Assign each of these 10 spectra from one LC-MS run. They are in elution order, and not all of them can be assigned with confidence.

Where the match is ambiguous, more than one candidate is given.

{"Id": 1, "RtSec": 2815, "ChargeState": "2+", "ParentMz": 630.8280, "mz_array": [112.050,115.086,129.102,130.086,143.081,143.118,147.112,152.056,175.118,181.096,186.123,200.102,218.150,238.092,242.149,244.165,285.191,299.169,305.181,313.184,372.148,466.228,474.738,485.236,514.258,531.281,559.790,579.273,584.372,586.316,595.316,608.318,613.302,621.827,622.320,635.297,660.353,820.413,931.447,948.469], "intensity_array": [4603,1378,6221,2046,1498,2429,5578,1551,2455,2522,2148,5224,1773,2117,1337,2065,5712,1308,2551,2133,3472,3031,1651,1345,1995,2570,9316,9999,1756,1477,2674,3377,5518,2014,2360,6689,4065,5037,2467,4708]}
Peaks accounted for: a_2 115.086, y_1-H2O 129.102, y_1-NH3 130.086, b_2 143.081, y_1 147.112, b_3 200.102, y_2 218.150, internal IQ 242.149, a_4 285.191, internal GIQ 299.169, y_3 305.181, b_4 313.184, y_9-NH3^2+ 466.228, y_9^2+ 474.738, y_10^2+ 531.281, y_11^2+ 559.790, p-H2O^2+ 621.827, p-NH3^2+ 622.320, y_7 635.297, y_8 820.413, y_9-NH3 931.447, y_9 948.469
Peptide call: AAGIQK[Carbamidomethyl]GSGESAK [0.75]
Precursor neutral mass: 1259.641 Da

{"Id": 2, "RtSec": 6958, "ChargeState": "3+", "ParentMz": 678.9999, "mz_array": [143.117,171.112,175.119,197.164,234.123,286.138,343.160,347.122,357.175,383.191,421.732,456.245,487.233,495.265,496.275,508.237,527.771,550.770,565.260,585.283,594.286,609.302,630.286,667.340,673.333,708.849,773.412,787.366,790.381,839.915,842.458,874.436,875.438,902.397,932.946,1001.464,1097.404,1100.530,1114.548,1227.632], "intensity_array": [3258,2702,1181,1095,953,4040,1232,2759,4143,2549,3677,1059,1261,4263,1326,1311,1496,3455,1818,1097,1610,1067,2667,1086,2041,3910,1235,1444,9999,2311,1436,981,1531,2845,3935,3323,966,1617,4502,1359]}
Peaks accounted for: a_2 143.117, b_2 171.112, y_1 175.119, b_3 286.138, b_4 357.175, y_8^2+ 421.732, b_5 456.245, y_10^2+ 527.771, y_11^2+ 609.302, y_12^2+ 673.333, y_13^2+ 708.849, y_14^2+ 790.381, y_15^2+ 839.915, y_8 842.458, y_16^2+ 875.438, y_17^2+ 932.946
Peptide call: AVDAVYAQYPN[Deamidated]GATGRQPR [0.99]
Modified residues: deamidation on N11; Error: -6.9 ppm; Bond coverage: 10 of 18; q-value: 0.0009; Precursor neutral mass: 2033.978 Da

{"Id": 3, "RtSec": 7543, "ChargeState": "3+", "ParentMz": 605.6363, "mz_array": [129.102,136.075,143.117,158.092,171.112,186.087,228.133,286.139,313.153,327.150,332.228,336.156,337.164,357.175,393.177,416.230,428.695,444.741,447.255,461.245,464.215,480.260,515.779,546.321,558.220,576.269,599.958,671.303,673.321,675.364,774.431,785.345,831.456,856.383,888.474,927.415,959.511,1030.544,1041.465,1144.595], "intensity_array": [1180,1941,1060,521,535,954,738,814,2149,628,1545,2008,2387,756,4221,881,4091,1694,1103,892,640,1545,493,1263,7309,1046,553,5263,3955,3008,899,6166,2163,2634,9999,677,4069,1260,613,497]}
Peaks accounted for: y_1-H2O 129.102, internal NA-CO 158.092, internal NA 186.087, internal IN 228.133, internal GVE 286.139, y_3 332.228, y_8^2+ 416.230, y_9^2+ 444.741, y_4 447.255, y_10^2+ 480.260, y_11^2+ 515.779, y_5 546.321, b_5 558.220, p-NH3^3+ 599.958, b_6 671.303, y_6 675.364, y_7 774.431, b_7 785.345, y_8 831.456, b_8 856.383, y_9 888.474, b_9 927.415, y_10 959.511, y_11 1030.544, b_11 1041.465, y_12 1144.595
Peptide call: M[Oxidation]AIDE[Dehydrated]INAAGGVEVDGKK [0.45] or M[Oxidation]AID[Dehydrated]EINAAGGVEVDGKK [0.40]
Precursor neutral mass: 1813.887 Da

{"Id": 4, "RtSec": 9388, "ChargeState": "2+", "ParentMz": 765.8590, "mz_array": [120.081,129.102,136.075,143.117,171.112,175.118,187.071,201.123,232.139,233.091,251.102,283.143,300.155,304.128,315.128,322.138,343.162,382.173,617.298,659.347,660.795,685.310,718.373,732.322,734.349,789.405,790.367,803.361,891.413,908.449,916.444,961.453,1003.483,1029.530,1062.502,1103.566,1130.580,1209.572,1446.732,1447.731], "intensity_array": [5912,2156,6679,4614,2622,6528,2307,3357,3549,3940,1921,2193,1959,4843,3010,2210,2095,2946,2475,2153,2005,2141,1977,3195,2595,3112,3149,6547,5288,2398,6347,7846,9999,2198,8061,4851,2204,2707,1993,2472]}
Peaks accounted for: Imm-F 120.081, Imm-Y 136.075, y_1 175.118, b_2-H2O 233.091, b_2 251.102, b_3-H2O 304.128, b_3 322.138, y_6 718.373, y_7 789.405, y_9 961.453, y_10 1062.502, y_11 1209.572
Peptide call: YSAFTGDASVLEDR [0.99]
Modified residues: none; Error: +2.4 ppm; Bond coverage: 7 of 13; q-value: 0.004; Precursor neutral mass: 1529.703 Da

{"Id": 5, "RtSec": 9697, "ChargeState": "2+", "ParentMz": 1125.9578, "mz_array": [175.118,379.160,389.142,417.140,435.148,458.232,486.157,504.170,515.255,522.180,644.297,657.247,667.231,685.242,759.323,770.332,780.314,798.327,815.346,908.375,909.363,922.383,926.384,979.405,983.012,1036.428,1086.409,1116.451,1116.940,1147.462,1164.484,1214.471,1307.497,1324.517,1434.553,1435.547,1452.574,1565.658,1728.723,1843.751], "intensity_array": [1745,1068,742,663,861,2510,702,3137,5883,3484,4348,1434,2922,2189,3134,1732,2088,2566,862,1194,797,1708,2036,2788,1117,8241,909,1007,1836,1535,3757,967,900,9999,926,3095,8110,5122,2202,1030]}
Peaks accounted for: y_1 175.118, b_4-H2O 389.142, internal N[Deamidated]GFD 435.148, y_4 458.232, b_5-H2O 504.170, y_5 515.255, b_5 522.180, y_6 644.297, a_6 657.247, b_6-H2O 667.231, b_6 685.242, y_7 759.323, a_7 770.332, b_7-H2O 780.314, b_7 798.327, b_8-H2O 908.375, b_8-NH3 909.363, y_8 922.383, b_8 926.384, y_9 979.405, y_10 1036.428, b_9 1086.409, p-H2O^2+ 1116.451, p-NH3^2+ 1116.940, y_11-NH3 1147.462, y_11 1164.484, b_10 1214.471, y_12-NH3 1307.497, y_12 1324.517, y_13-H2O 1434.553, y_13-NH3 1435.547, y_13 1452.574, y_14 1565.658, y_15 1728.723, y_16 1843.751
Peptide call: SN[Deamidated]GFDYLQC[Carbamidomethyl]QGGYDEGPGER with an M+1 precursor [0.90]
Modified residues: deamidation on N2 and carbamidomethylation on C9; Bond coverage: 14 of 19; Precursor neutral mass: 2249.901 Da (M+1 peak)

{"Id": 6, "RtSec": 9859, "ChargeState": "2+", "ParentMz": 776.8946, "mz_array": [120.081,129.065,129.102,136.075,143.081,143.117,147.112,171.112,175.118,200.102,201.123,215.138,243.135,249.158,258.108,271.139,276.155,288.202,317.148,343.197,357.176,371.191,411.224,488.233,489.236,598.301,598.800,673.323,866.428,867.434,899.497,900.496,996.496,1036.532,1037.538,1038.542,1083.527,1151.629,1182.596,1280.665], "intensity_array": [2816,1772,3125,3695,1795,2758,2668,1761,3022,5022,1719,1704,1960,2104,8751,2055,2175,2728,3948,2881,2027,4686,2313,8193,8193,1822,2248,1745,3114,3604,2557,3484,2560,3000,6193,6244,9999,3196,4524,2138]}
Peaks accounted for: Imm-Y 136.075, b_2 143.081, y_1 175.118, b_3 200.102, b_4 271.139
Peptide call: AAGAELGITYLADER with an M+3 precursor [0.65]
Precursor neutral mass: 1551.775 Da (M+3 peak)

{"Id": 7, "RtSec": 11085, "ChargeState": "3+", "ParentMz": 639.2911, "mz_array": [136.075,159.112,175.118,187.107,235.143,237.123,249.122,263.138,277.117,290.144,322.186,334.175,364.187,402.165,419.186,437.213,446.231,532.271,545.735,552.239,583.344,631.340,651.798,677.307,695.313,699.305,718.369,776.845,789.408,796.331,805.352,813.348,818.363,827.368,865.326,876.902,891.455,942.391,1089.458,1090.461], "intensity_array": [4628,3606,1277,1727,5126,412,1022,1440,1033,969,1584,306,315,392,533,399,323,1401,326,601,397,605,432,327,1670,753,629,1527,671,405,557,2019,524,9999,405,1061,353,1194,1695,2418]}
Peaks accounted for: Imm-Y 136.075, internal SV-CO 159.112, y_1 175.118, internal SV 187.107, a_2 235.143, internal FT 249.122, b_2 263.138, y_2 290.144, b_3 364.187, y_3-NH3 402.165, y_3 419.186, y_4 532.271, y_5 631.340, y_12^2+ 651.798, y_13^2+ 695.313, y_6 718.369, y_14^2+ 776.845, y_7 789.408, y_15-H2O^2+ 818.363, y_15^2+ 827.368, y_16^2+ 876.902
Peptide call: YVTYSAFTGDASVLEDR, carrying a sodium ion in place of a proton (+21.982 Da) at an undetermined site [0.90]
Precursor neutral mass: 1914.851 Da

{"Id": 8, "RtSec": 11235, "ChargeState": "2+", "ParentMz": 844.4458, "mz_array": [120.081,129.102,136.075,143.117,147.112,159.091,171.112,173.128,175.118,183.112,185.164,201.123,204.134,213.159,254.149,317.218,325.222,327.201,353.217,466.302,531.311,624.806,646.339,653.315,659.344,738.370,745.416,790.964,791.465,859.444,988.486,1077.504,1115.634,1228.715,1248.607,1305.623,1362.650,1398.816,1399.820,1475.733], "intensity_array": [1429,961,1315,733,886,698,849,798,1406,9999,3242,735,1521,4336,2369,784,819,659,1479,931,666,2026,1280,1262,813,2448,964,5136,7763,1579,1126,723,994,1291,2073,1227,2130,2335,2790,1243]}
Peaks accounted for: Imm-Y 136.075, a_2 185.164, y_1 204.134, b_2 213.159, y_2 317.218, internal VLGG 327.201, y_4 531.311, y_10^2+ 624.806, y_5 646.339, y_11^2+ 653.315, y_13^2+ 738.370, y_7 859.444, y_8 988.486, y_10 1248.607, y_11 1305.623, y_12 1362.650, y_13 1475.733
Peptide call: IVLGGPYENVDDVLK[Carbamidomethyl] [0.40] or IVLGGPYENVDD[Carbamidomethyl]VLK [0.20]
Precursor neutral mass: 1686.877 Da

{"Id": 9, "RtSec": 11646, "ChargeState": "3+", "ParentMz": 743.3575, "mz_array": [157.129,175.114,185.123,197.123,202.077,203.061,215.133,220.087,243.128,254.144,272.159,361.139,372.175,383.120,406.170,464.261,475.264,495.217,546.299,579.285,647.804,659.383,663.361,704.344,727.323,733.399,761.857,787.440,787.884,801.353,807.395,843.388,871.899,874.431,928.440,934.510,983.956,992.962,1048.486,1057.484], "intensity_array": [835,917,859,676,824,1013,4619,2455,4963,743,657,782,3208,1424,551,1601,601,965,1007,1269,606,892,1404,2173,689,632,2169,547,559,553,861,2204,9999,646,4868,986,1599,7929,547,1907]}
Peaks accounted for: b_3 372.175, y_4 464.261, y_5 579.285, y_11^2+ 647.804, y_12^2+ 704.344, y_13^2+ 761.857, y_7 807.395, y_14^2+ 843.388, y_15^2+ 871.899, y_16^2+ 928.440, y_17-H2O^2+ 983.956, y_17^2+ 992.962, y_18-H2O^2+ 1048.486, y_18^2+ 1057.484
Peptide call: LEELGYDLSREDLDDAFAR with an M+1 precursor [0.99]
Modified residues: none; Bond coverage: 11 of 18; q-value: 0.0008; Precursor neutral mass: 2227.051 Da (M+1 peak)

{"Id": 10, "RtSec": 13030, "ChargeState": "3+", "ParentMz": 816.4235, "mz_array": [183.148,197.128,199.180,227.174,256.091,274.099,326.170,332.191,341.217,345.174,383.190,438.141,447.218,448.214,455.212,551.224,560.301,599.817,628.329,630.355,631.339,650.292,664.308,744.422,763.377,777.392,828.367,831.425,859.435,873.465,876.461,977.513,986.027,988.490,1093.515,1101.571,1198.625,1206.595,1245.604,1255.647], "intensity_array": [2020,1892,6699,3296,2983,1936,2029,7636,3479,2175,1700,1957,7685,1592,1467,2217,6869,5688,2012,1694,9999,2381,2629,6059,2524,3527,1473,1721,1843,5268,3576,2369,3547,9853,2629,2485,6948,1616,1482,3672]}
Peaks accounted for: a_2 199.180, b_2 227.174, internal PLD 326.170, y_3 332.191, b_3 341.217, internal GPLD 383.190, internal NYC[Carbamidomethyl] 438.141, y_4 447.218, internal PLDE 455.212, internal INYC[Carbamidomethyl] 551.224, y_5 560.301, y_11^2+ 599.817, y_12^2+ 628.329, y_6 631.339, b_5 664.308, y_7 744.422, b_6 777.392, b_7-NH3 859.435, y_8 873.465, b_7 876.461, b_8 977.513, y_9 988.490, y_10 1101.571, y_11 1198.625, y_12 1255.647
Peptide call: LINYC[Carbamidomethyl]LVTGGTGPLDELAIN[Deamidated]GQK [0.99]
Modified residues: carbamidomethylation on C5 and deamidation on N20; Error: +3.0 ppm; Bond coverage: 16 of 22; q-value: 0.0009; Precursor neutral mass: 2446.249 Da

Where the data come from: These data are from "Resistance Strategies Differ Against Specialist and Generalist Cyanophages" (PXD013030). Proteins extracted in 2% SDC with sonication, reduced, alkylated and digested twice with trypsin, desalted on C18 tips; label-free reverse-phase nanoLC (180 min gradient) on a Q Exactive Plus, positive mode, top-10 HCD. The sample: organism: Synechococcus; treatment: cyanophage infection. Protease used: trypsin. Precursor fragmentation: HCD.